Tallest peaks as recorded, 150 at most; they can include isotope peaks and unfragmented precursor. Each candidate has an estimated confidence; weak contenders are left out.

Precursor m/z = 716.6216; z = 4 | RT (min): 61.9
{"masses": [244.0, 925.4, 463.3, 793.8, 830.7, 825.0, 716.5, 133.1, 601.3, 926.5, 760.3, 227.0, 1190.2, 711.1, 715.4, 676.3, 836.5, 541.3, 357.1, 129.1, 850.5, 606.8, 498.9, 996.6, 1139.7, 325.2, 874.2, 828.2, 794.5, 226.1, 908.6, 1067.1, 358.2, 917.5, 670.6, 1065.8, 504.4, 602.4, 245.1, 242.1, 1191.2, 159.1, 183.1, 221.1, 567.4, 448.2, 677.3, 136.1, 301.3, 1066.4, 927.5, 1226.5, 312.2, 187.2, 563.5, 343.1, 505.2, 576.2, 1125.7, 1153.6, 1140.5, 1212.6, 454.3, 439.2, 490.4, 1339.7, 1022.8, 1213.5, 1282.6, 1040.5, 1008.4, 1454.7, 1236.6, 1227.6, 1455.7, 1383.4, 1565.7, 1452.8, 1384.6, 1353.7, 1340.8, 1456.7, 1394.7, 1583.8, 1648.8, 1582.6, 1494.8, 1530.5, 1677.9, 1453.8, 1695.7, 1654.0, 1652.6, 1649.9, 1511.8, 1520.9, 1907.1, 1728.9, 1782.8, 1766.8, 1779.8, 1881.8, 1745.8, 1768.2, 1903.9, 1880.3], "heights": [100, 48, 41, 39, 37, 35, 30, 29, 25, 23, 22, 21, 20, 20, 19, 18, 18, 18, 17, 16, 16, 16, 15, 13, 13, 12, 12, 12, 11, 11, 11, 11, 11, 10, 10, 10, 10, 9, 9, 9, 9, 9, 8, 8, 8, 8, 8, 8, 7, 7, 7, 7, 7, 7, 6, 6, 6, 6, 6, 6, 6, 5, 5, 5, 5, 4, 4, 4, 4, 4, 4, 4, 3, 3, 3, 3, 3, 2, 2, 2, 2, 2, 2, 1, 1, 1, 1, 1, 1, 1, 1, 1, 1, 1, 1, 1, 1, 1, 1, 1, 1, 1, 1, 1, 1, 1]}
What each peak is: 504.4 y4, 601.3 y5 +P, 301.3 y5²⁺, 925.4 y8 +PLN, 463.3 y8²⁺, 996.6 y9 +A, 498.9 y9²⁺, 1125.7 y10 +E, 1226.5 y11 +T, 1339.7 y12 +L, 670.6 y12²⁺, 1452.8 y13 +L, 1648.8 y15 +PV, 825.0 y15²⁺, 1022.8 y18²⁺ +EEH, 711.1 y19³⁺ +S, 1139.7 y20²⁺ +F, 760.3 y20³⁺, 1190.2 y21²⁺ +T, 793.8 y21³⁺, 836.5 y22³⁺ +Q, 874.2 y23³⁺ +L, 244.0 b2 +DQ, 357.1 b3 +L, 830.7 y22-H2O³⁺, 226.1 b2-H2O, 227.0 b2-NH3, 602.4 y5 13C, 926.5 y8 13C, 1227.6 y11 13C, 1340.8 y12 13C, 1453.8 y13 13C, 1649.9 y15 13C
Hits:
1. DQLQTFSEEHPVLLTEAPLNPSKNR	99%
Theoretical neutral mass: 2862.4512 Da | Share of listed intensity explained: 56% | Bonds covered: 15 of 24 | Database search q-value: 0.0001 | Protein match: Beta-centractin (Actr1b, Q8R5C5) | Residues: 97-121 | Organism: Mus musculus | Precursor neutral mass: 2862.457 Da

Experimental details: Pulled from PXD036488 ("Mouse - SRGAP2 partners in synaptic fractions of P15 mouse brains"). The sample comes from Mus musculus. The proteins were cleaved with trypsin. MS instrument: Orbitrap Fusion | fragmentation: HCD. Fragment tolerance: 0.5 m/z.